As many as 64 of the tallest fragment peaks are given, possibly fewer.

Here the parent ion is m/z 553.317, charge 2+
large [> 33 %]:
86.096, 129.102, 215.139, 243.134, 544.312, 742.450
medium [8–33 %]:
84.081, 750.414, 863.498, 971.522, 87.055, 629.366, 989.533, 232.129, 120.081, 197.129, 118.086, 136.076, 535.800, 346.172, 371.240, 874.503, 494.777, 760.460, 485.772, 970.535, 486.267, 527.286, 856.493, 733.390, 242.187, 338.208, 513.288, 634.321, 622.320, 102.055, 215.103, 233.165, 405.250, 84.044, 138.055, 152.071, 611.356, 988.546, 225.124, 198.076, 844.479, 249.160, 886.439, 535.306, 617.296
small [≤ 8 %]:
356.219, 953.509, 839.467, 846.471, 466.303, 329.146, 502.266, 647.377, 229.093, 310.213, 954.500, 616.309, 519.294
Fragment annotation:
m/z 118.09: y1 +V
m/z 232.13: y2 +N
m/z 346.17: y3 +N
m/z 622.32: y5 +YL
m/z 750.41: y6 +K
m/z 863.50: y7 +I
m/z 243.13: b2 +EL
m/z 356.22: b3 +I
m/z 647.38: b5 +KY
m/z 760.46: b6 +L
m/z 874.50: b7 +N
m/z 988.55: b8 +N
m/z 494.78: b8++
m/z 215.10: y2-NH3
m/z 329.15: y3-NH3
m/z 733.39: y6-NH3
m/z 846.47: y7-NH3
m/z 225.12: b2-H2O
m/z 338.21: b3-H2O
m/z 466.30: b4-H2O
m/z 629.37: b5-H2O
m/z 742.45: b6-H2O
m/z 856.49: b7-H2O
m/z 970.54: b8-H2O
m/z 971.52: b8-NH3
m/z 485.77: b8-H2O++
m/z 486.27: b8-NH3++
m/z 102.06: a1
m/z 215.14: a2
m/z 544.31: parent-H2O++
m/z 229.09: internal NN
m/z 242.19: internal IK
m/z 405.25: internal IKY
m/z 519.29: internal KYLN
m/z 84.04: imm. E-H2O
m/z 84.08: imm. K-NH3
m/z 86.10: imm. L/I
m/z 87.06: imm. N
m/z 136.08: imm. Y
Best hit: ELIKYLNNV (99%)
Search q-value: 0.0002; Source protein: Mitotic spindle assembly checkpoint protein MAD2A (MAD2L1, Q13257); Residues the ladder does not order: E1-L2

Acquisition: This sample is of Homo sapiens origin. No protease step here; the peptides were measured undigested. Note that the data were acquired on Orbitrap Fusion with HCD fragmentation.